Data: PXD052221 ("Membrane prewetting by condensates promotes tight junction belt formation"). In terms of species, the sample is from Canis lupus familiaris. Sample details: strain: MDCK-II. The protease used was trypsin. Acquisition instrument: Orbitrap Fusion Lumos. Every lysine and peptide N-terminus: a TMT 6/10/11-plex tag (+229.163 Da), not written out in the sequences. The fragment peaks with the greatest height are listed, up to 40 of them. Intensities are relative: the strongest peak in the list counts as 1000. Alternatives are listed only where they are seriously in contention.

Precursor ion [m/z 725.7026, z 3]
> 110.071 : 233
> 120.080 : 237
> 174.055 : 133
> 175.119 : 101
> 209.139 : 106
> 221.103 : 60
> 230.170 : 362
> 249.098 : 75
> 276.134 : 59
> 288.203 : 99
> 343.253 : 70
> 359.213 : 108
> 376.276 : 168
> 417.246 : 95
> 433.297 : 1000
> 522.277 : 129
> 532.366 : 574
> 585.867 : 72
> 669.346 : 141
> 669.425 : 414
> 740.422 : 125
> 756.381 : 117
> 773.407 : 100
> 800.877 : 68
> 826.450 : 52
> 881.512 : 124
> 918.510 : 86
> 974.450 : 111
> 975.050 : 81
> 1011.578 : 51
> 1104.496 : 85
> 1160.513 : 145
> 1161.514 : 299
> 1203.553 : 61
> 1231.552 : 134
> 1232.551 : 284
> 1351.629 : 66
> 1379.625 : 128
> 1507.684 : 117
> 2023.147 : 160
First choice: EYFSW[Dioxidation]EGAFQHVGK
Match confidence: very likely, 90%
PTMs: dioxidation on W5
Theoretical neutral mass: 2174.0838 Da
Precursor mass error: +1.0 ppm
Intensity explained: 60%
Bond coverage: 11 of 13
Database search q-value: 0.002
Precursor neutral mass: 2174.086 Da
Order not shown by the fragments: E6-G7, F9-Q10
Fragment matches: 110.07 imm(H) | 120.08 imm(F) | 230.17 tag ion | 276.13 internal FQ | 359.21 b1 | 376.28 y1 | 433.30 y2 | 522.28 b2 | 532.37 y3 | 669.35 b3 | 669.43 y4 | 756.38 b4 | 974.45 b5 | 1160.51 b7 | 1203.55 a8 | 1231.55 b8